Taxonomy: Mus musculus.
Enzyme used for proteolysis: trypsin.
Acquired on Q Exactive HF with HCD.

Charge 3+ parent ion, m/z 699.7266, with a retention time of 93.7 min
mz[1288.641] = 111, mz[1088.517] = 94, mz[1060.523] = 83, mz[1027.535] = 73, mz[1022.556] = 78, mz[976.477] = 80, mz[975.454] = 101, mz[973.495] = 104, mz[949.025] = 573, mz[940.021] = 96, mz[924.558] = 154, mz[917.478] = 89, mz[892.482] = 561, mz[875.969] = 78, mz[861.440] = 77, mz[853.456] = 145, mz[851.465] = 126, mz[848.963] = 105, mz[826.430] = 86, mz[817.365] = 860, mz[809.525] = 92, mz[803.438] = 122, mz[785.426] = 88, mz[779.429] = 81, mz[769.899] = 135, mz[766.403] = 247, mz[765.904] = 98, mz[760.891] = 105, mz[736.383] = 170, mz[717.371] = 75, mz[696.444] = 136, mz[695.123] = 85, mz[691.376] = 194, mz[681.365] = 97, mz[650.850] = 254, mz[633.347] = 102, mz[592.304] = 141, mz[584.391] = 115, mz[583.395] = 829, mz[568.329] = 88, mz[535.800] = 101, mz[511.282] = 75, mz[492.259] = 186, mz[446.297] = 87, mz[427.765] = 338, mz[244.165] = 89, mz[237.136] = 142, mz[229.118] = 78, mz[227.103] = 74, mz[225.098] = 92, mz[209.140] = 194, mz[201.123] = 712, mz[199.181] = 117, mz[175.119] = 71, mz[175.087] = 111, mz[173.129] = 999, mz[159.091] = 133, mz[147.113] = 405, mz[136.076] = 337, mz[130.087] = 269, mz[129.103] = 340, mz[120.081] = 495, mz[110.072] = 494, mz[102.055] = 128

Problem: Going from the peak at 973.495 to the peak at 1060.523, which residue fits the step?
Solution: Taking the difference yields 87.028, in agreement with serine (S), residue mass 87.032.

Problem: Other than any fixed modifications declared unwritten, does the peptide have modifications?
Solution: No, there is none to report.

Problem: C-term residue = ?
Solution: That is lysine (K).

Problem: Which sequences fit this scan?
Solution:
1) SLLSTDREASIDILHSIVK (very high)

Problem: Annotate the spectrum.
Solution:
ion	m/z
y1	147.113
y4	446.297
y6	696.444
y7	809.525
y8	924.558
y15^2	848.963
y16^2	892.482
y17^2	949.025
b2	201.123
b9	973.495
b10	1060.523
b12	1288.641
b15^2	826.430
y1-H2O	129.103
y1-NH3	130.087
y17-H2O^2	940.021
b16-NH3^2	861.440
a2	173.129
internal HS	225.098
internal ID	229.118
imm(E)	102.055
imm(H)	110.072

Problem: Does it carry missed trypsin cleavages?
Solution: The sequence shows 1: after R7.